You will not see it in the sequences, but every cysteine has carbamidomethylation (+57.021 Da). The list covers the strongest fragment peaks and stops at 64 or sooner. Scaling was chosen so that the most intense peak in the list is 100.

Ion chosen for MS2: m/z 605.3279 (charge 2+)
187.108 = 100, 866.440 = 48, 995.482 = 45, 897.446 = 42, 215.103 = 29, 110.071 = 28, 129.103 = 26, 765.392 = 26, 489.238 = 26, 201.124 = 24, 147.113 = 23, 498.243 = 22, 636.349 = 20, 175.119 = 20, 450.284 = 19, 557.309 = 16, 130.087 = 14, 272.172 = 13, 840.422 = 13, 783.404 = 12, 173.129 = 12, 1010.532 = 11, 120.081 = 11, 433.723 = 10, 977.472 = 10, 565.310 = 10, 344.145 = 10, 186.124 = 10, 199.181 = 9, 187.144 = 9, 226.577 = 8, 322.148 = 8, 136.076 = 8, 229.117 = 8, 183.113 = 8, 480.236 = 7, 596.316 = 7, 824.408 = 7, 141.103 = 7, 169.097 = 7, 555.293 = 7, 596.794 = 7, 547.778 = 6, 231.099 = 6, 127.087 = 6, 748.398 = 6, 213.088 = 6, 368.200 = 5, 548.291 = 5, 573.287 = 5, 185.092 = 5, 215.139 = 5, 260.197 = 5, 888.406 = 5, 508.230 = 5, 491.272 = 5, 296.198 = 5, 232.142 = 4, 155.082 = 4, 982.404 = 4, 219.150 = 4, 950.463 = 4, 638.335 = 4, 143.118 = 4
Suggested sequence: EVLHQDDLLK [90%]
Chemical formula: C53H88N14O18
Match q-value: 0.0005
Peak assignments:
187.108 = 100 ?, 866.440 = 48 ?, 995.482 = 45 ?, 897.446 = 42 ?, 215.103 = 29 ?, 110.071 = 28 immonium H, 129.103 = 26 y1-H2O, 765.392 = 26 ?, 489.238 = 26 ?, 201.124 = 24 a2, 147.113 = 23 y1, 498.243 = 22 ?, 636.349 = 20 ?, 175.119 = 20 ?, 450.284 = 19 ?, 557.309 = 16 ?, 130.087 = 14 y1-NH3, 272.172 = 13 ?, 840.422 = 13 ?, 783.404 = 12 ?, 173.129 = 12 ?, 1010.532 = 11 ?, 120.081 = 11 ?, 433.723 = 10 ?, 977.472 = 10 ?, 565.310 = 10 ?, 344.145 = 10 ?, 186.124 = 10 ?, 199.181 = 9 ?, 187.144 = 9 ?, 226.577 = 8 ?, 322.148 = 8 ?, 136.076 = 8 ?, 229.117 = 8 b2, 183.113 = 8 ?, 480.236 = 7 ?, 596.316 = 7 parent-H2O 2+, 824.408 = 7 ?, 141.103 = 7 ?, 169.097 = 7 ?, 555.293 = 7 ?, 596.794 = 7 ?, 547.778 = 6 ?, 231.099 = 6 ?, 127.087 = 6 ?, 748.398 = 6 ?, 213.088 = 6 ?, 368.200 = 5 ?, 548.291 = 5 ?, 573.287 = 5 ?, 185.092 = 5 ?, 215.139 = 5 ?, 260.197 = 5 y2, 888.406 = 5 ?, 508.230 = 5 ?, 491.272 = 5 y8 2+, 296.198 = 5 ?, 232.142 = 4 ?, 155.082 = 4 ?, 982.404 = 4 ?, 219.150 = 4 ?, 950.463 = 4 b8, 638.335 = 4 ?, 143.118 = 4 ?

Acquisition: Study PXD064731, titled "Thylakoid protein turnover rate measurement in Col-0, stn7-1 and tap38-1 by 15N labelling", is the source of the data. Taxon: Arabidopsis thaliana. The study asks how state transitions affect thylakoid protein turnover in Arabidopsis. In vivo 15N labelling was used to measure turnover rates in wild type Col-0 and in stn7-1 and tap38-1 knockout mutants, which are locked in State I and State II respectively. Only two wild-type runs, at labelling time points T0 and T1, are present here. Recorded for this sample: strain: Col-0; genotype: wild type; treatment: 15N metabolic labelling. The protein sample was treated with trypsin for digestion. Data were collected with HCD fragmentation on Orbitrap Exploris 240.